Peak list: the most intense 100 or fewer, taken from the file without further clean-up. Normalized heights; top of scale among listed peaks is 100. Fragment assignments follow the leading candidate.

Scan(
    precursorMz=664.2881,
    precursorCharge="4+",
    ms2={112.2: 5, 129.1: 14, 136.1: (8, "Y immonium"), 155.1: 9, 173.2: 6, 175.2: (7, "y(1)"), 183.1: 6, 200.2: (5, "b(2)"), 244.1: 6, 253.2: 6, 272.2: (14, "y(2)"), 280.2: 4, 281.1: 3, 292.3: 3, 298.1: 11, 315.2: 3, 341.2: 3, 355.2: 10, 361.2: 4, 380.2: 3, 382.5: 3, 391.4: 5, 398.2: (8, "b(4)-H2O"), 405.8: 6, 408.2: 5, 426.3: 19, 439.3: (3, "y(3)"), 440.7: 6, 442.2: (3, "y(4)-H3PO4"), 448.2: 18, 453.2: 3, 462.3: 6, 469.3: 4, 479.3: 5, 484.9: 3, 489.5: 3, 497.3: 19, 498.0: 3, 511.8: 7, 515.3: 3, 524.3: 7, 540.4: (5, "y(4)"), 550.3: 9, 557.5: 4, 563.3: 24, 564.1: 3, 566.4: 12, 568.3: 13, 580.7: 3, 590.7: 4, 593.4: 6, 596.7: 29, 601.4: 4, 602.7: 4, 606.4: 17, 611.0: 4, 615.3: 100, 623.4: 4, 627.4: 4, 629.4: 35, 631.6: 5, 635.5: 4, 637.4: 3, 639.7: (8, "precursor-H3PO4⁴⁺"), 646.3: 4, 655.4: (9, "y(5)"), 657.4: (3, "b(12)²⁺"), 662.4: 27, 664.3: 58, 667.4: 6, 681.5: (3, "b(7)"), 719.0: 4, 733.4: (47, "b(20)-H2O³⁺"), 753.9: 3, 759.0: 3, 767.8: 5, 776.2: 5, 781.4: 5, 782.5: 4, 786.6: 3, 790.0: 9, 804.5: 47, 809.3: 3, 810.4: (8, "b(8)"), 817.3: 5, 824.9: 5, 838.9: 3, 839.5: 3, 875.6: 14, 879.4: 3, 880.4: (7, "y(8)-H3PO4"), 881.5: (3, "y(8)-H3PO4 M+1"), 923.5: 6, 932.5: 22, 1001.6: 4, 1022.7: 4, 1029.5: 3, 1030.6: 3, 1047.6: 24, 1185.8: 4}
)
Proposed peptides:
#1 AKTDHGAEIVYKS(+79.97)PVVS(+79.97)GDTS(+79.97)PR [fairly confident]
#2 AKTDHGAEIVYKS(+79.97)PVVS(+79.97)GDT(+79.97)SPR [doubtful]
PTMs: phosphorylation on S13, phosphorylation on S17 and phosphorylation on S21 | Calculated monoisotopic mass: 2653.1227 Da | Precursor mass error: +0.2 ppm | Explained intensity: 15% | Cleavages seen: 9 of 22 | Order not fixed by the main ion series: A1-K2, T3-A7, I9-K12, S13-G18

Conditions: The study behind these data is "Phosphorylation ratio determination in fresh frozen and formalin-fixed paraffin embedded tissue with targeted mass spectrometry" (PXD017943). Species: Homo sapiens. Recorded for this sample: material: fresh frozen brain tissue; clinical group: glioblastoma multiforme. Measurements were performed with Orbitrap Fusion Lumos as the instrument. MS2 resolution: low (0.5 m/z tolerance).